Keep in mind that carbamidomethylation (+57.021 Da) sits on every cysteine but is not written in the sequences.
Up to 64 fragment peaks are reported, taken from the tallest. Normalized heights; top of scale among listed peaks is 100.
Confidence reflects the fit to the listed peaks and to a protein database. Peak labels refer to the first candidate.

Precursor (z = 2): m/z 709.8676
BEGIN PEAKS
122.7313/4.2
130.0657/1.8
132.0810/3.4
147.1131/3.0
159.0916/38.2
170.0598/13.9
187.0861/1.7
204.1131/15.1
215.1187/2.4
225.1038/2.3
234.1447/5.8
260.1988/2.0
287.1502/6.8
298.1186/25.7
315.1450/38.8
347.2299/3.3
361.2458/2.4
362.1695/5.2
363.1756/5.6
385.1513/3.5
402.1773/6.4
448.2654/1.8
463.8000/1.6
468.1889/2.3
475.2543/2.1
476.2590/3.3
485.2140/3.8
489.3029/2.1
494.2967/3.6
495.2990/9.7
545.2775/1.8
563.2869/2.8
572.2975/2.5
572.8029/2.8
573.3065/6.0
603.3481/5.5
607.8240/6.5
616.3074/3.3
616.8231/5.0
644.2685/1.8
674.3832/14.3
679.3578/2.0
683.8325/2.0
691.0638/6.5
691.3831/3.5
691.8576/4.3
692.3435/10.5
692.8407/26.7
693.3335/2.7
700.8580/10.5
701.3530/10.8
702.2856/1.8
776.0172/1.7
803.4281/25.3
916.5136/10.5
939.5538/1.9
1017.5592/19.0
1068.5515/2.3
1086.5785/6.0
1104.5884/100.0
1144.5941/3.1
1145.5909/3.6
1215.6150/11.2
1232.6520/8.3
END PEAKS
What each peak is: 147.1131 (y1), 260.1988 (y2), 361.2458 (y3), 489.3029 (y4), 603.3481 (y5), 674.3832 (y6), 803.4281 (y7), 916.5136 (y8), 1017.5592 (y9), 1104.5884 (y10), 1232.6520 (y11), 616.8231 (y11++), 315.1450 (b2), 402.1773 (b3), 616.3074 (b5), 1086.5785 (y10-H2O), 1215.6150 (y11-NH3), 607.8240 (y11-H2O++), 298.1186 (b2-NH3), 385.1513 (b3-NH3), 485.2140 (b4-H2O), 287.1502 (a2), 700.8580 (parent-H2O++), 701.3530 (parent-NH3++), 159.0916 (immonium W)
First choice: WQSTIEANQTIK (prob. 0.99)
Modifications: none | Elemental formula: C62H99N17O21 | Error: +0.4 ppm | Explained intensity: 67% | Cleavages seen: 11 of 11 | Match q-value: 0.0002 | Source protein: Small ribosomal subunit protein eS1A (rps101, Q09781) | Organism: Schizosaccharomyces pombe | Precursor neutral mass: 1417.721 Da

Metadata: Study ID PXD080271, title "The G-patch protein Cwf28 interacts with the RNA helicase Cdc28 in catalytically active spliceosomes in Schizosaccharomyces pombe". Taxon: Schizosaccharomyces pombe. The study asks which proteins associate with the essential fission yeast G-patch protein Cwf28, to place it within the spliceosome. Native Cwf28-containing complexes were isolated by tandem affinity purification from a TAP-tagged strain and identified by LC-MS/MS. Two biological replicates were each measured in technical duplicate, with no control pulldown. Recorded for this sample: strain: h- cwf28-TAP::KanMX4; genotype: Cwf28 C-terminally TAP-tagged; material: tandem affinity purification eluate from cells; treatment: bait: Cwf28-TAP; medium: YE + 5S, 32 °C; extract: tandem affinity purification, tryptic digest. Proteins were cut into peptides with trypsin. Note that the data were acquired on LTQ Orbitrap Elite with HCD fragmentation.